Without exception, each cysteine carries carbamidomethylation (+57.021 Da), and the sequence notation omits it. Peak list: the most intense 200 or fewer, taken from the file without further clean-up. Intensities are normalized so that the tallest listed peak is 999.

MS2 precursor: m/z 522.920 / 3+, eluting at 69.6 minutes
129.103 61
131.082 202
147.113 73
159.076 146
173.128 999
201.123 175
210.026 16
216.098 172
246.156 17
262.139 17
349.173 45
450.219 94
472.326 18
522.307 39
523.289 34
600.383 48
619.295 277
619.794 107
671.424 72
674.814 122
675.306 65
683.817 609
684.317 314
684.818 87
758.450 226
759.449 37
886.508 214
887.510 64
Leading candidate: SLESGRCDVLTSDK
How sure: 0.90
Organism: Pseudomonas putida
Observed mass: 1565.738 Da
Explained peaks: 173.128 a2+, 683.817 y12++, 684.317 y12++ iso1, 619.295 y11++, 201.123 b2+, 674.814 y12-H2O++, 619.794 y11++ iso1, 450.219 y4+, 684.818 y12++ iso2, 147.113 y1+, 675.306 y12-NH3++, 129.103 y1-H2O+, 349.173 y3+, 262.139 y2+

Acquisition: The origin of the sample is Pseudomonas putida KT2440. The sample: strain: PaW85 (KT2440 isogenic); material: whole cells; genotype: truA deletion; medium: M9 glucose + casamino acids; time: mid-log phase. Digestion of the proteins employed trypsin. Instrument: LTQ Orbitrap XL.